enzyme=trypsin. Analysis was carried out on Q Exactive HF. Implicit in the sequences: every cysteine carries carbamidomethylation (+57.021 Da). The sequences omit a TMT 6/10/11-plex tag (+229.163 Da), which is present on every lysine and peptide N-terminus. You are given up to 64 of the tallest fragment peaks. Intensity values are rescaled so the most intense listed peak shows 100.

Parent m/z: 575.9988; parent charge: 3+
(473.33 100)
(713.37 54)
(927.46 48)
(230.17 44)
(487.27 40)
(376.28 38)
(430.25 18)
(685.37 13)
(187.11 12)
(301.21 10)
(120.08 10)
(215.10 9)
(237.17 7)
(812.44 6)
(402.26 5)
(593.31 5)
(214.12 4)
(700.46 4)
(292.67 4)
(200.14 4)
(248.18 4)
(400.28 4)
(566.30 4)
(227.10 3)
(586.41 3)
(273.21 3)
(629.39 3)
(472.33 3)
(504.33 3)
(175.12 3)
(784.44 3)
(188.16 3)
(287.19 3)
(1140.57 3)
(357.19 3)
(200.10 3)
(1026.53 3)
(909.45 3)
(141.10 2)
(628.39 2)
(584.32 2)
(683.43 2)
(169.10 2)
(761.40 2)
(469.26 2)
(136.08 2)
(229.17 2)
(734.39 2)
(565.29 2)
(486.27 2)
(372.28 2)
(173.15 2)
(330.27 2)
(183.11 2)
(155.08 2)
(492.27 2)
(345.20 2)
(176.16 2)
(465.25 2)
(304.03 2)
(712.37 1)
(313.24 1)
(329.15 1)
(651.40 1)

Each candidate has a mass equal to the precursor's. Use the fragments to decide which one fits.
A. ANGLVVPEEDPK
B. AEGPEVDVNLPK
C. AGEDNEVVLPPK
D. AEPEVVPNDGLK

Best fit: B
The b and y ion matches total 4 for A, 14 for B, 5 for C and 3 for D.

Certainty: very strong
Fragment assignments: 376.28 is y1, 473.33 is y2, 237.17 is y2 2+, 586.41 is y3, 700.46 is y4, 301.21 is b1, 430.25 is b2, 487.27 is b3, 584.32 is b4, 713.37 is b5, 812.44 is b6, 927.46 is b7, 1026.53 is b8, 1140.57 is b9, 683.43 is y4-NH3, 469.26 is b3-H2O, 909.45 is b7-H2O, 273.21 is a1, 402.26 is a2, 685.37 is a5, 784.44 is a6, 155.08 is int. GP, 187.11 is int. VD-CO, 214.12 is int. VN, 215.10 is int. VD, 227.10 is int. PE, 329.15 is int. DVN, 230.17 is tag ion